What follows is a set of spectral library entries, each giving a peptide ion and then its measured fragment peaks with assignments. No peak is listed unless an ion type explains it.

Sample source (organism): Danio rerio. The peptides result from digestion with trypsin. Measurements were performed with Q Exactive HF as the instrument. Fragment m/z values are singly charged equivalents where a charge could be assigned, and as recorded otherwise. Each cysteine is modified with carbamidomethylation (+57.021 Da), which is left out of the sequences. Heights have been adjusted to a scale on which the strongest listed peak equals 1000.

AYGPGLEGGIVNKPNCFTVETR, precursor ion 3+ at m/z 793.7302
175.119[58] y(1)
201.124[29] int(TV)
207.113[184] a(2)
212.103[104] int(PN)
228.135[57] int(GGI)
235.109[65] b(2)
243.147[75] int(NK)
268.167[31] int(PGL)
276.167[153] y(2)
292.130[33] b(3)
325.188[72] int(GPGL)
357.177[30] int(GLEG)
397.210[67] int(PGLE)
454.231[73] int(PGLEG)
531.294[38] a(6)
559.290[70] b(6)
605.325[57] y(5)
732.865[117] y(12)++
752.403[38] y(6)
789.413[34] y(13)++
837.918[29] y(15)-NH3++
912.433[75] y(7)
987.486[34] y(18)-NH3++
1026.474[39] y(8)
1123.521[1000] y(9)
1251.612[141] y(10)
1365.661[175] y(11)
1464.729[44] y(12)
1634.834[129] y(14)
1691.854[744] y(15)
1802.884[172] y(16)-H2O
1820.895[692] y(16)
1991.002[264] y(18)
2088.057[481] y(19)
2145.082[377] y(20)
Confidence: very strong, 99%

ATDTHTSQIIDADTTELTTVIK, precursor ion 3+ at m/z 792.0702
260.197[181] y(2)
460.313[125] y(4)
561.363[137] y(5)
803.488[646] y(7)
824.364[214] b(8)-H2O
842.363[719] b(8)
904.534[223] y(8)
955.449[1000] b(9)
1005.570[203] y(9)
1068.517[282] b(10)
1120.597[314] y(10)
1191.626[136] y(11)
1288.663[148] y(12)-H2O
1306.669[532] y(12)
1515.797[258] y(14)-NH3
Confidence: very strong, 99%